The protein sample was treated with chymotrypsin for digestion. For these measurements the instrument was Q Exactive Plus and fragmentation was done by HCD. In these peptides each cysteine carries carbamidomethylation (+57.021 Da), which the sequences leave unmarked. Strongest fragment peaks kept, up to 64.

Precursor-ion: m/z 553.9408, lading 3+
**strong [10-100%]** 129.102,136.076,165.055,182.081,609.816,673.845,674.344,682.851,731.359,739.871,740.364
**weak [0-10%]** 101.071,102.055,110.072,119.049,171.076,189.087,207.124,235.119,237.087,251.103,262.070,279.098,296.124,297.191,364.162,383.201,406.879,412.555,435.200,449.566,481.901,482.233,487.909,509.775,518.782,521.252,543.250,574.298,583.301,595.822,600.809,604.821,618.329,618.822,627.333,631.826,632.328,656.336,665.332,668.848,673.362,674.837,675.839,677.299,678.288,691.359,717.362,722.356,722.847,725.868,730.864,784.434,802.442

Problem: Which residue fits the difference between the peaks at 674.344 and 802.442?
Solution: A difference of 128.098 is observed; it matches lysine (K), residue mass 128.095.

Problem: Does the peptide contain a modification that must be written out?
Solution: The answer is no.

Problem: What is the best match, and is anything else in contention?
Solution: ESSTRLKPHEAQNY (prob. 99%)

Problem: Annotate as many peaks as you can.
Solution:
m/z 101.071: imm(Q)
m/z 102.055: a1
m/z 110.072: imm(H)
m/z 136.076: imm(Y)
m/z 182.081: y1
m/z 189.087: a2
m/z 207.124: PH-CO internal
m/z 235.119: PH internal
m/z 279.098: y2-NH3
m/z 296.124: y2
m/z 364.162: PHE internal
m/z 435.200: PHEA internal
m/z 509.775: b9-H2O++
m/z 518.782: b9++
m/z 543.250: b5-H2O
m/z 574.298: b10-H2O++
m/z 583.301: b10++
m/z 609.816: b11-H2O++
m/z 618.822: b11++
m/z 656.336: b6-H2O
m/z 673.845: b12-H2O++
m/z 674.344: b6
m/z 677.299: PHEAQN internal
m/z 682.851: b12++
m/z 730.864: b13-H2O++
m/z 731.359: b13-NH3++
m/z 739.871: b13++
m/z 784.434: b7-H2O
m/z 802.442: b7

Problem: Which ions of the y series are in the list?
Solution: y1 and y2.